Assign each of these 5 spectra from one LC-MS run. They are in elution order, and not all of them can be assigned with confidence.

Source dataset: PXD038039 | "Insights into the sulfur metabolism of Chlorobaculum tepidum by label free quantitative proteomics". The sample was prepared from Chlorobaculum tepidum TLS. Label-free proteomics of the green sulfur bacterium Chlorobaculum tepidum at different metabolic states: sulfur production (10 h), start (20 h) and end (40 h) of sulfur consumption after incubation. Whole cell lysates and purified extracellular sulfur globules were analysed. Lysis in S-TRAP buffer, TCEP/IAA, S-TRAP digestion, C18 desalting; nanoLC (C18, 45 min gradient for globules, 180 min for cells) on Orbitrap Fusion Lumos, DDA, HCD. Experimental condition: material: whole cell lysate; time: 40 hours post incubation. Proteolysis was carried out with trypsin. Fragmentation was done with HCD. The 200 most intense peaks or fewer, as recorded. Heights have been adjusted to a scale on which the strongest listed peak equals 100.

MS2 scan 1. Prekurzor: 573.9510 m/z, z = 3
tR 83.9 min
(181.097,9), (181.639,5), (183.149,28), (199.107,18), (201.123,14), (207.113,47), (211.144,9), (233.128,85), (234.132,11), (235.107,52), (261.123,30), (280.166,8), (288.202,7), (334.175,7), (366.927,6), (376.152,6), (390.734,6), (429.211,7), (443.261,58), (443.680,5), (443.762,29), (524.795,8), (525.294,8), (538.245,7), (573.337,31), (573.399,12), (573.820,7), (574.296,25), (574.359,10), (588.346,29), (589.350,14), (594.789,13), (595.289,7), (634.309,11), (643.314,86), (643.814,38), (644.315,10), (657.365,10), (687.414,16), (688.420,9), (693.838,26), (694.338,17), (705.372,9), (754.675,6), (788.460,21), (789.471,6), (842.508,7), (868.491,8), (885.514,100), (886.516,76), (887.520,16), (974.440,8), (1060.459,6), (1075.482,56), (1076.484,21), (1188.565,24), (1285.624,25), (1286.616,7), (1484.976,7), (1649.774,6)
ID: YAVTPLTD(-h2o)GDRPMSSK (prob. 0.15) / YAVTPLTDGD(-h2o)RPMSSK (prob. 0.15) / another sequence or form (prob. 0.70)
The doubt is over which residue is modified.
Peak labels, taking the likeliest candidate:
- 181.097: TP-H2O internal
- 183.149: PL-CO internal
- 199.107: TP internal
- 201.123: VT internal
- 207.113: a2
- 211.144: PL internal
- 235.107: b2
- 334.175: b3
- 538.245: y10++
- 594.789: y11++
- 595.289: y11++ iso1
- 634.309: y12-H2O++
- 643.314: y12++
- 643.814: y12++ iso1
- 644.315: y12++ iso2
- 693.838: y13++
- 694.338: y13++ iso1
- 705.372: y6
- 974.440: y9
- 1075.482: y10
- 1076.484: y10 iso1
- 1188.565: y11
- 1285.624: y12
- 1286.616: y12 iso1

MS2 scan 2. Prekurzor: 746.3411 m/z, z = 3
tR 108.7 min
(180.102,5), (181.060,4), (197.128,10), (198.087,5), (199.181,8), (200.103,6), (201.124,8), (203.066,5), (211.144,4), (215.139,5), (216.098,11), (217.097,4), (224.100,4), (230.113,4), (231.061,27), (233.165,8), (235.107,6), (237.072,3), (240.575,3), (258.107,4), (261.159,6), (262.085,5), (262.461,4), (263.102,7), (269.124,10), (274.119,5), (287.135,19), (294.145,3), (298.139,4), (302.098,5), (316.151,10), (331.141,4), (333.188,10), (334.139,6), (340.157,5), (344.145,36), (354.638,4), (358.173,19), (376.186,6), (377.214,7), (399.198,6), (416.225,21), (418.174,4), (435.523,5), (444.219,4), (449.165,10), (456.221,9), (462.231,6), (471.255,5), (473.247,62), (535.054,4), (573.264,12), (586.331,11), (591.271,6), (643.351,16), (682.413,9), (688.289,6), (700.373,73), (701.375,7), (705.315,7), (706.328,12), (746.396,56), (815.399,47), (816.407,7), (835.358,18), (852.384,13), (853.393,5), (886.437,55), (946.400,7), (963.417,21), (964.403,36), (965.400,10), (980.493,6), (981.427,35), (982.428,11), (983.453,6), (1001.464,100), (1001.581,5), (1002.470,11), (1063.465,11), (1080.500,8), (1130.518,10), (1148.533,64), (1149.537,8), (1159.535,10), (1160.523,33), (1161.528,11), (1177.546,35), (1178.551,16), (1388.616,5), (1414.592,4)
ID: no confident match

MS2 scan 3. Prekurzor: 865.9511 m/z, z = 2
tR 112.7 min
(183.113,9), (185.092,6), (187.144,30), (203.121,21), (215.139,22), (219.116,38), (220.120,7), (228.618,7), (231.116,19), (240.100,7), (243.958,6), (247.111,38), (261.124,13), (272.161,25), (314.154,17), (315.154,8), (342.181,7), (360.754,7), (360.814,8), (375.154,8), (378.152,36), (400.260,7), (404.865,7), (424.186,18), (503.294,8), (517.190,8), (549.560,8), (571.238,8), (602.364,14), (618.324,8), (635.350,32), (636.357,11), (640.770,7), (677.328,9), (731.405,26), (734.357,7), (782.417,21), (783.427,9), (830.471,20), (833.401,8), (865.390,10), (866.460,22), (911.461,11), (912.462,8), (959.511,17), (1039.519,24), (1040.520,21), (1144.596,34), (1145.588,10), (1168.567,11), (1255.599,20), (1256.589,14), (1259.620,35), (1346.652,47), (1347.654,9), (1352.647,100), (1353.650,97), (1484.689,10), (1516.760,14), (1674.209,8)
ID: TLGLSN(deam)GQEVEVTNLR (prob. 0.99)
Formula: C72H123N21O28
Share of listed intensity explained: 27%
Cleavages seen: 10 of 15
Protein match: Polysulfide reductase, subunit A, putative (CT0496, Q8KF36)
Stretches of unproven order: T1-L2, G7-Q8, T13-R16
Peak labels:
- 187.144: a2
- 215.139: b2
- 272.161: b3
- 503.294: y4
- 602.364: y5
- 731.405: y6
- 830.471: y7
- 959.511: y8
- 1144.596: y10
- 1259.620: y11
- 1346.652: y12
- 1347.654: y12 iso1
- 1516.760: y14

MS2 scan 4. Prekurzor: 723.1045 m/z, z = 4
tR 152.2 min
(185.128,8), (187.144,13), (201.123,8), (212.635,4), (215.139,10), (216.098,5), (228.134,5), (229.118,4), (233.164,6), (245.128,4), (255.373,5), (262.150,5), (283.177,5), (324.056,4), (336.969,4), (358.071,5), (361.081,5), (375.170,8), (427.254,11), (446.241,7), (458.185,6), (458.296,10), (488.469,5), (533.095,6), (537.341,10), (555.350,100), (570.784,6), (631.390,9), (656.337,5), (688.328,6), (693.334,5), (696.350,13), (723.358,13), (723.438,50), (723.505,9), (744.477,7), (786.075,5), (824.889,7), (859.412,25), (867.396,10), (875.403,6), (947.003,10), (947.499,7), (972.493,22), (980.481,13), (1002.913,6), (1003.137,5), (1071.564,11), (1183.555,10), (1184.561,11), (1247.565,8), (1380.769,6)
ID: LFHPEDQLFLSWKPM(ox)QENEDAGLK picked at isotope +1 (prob. 0.90)
Formula: C131H194N32O40S
Share of listed intensity explained: 14%
Cleavages seen: 6 of 23
Protein match: TPR domain protein (CT1998, Q8KB00)
Stretches of unproven order: L1-Q7, F9-L10, S11-W12, P14-Q16, E17-K24
Peak labels:
- 233.164: a2
- 688.328: y12++
- 824.889: y14++
- 867.396: b7
- 875.403: y8
- 980.481: b8
- 1183.555: y11-CH4SO
- 1184.561: b19-H2O++
- 1247.565: y11

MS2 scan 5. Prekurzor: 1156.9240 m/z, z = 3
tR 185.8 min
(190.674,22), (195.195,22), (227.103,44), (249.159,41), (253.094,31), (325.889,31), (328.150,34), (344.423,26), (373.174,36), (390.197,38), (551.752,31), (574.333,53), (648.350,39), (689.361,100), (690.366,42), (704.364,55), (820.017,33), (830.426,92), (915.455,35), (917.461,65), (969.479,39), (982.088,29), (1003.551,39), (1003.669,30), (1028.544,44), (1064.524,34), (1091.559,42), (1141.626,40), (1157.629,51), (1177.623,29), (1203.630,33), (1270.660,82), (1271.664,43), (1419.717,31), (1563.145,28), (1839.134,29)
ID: (pyro)-ELVIHDPEILEHISAEEINQLFSPETIQDK (prob. 0.35) / another sequence or form (prob. 0.65)
Peak labels:
- 227.103: PE internal
- 253.094: HD internal
- 328.150: PET internal
- 373.174: y3-NH3
- 390.197: y3
- 574.333: b5
- 689.361: b6
- 690.366: b6 iso1
- 704.364: b12++
- 830.426: y7
- 915.455: b8
- 917.461: y8
- 1028.544: b9
- 1064.524: y9
- 1141.626: b10
- 1177.623: y10
- 1270.660: b11
- 1271.664: b11 iso1
- 1419.717: y12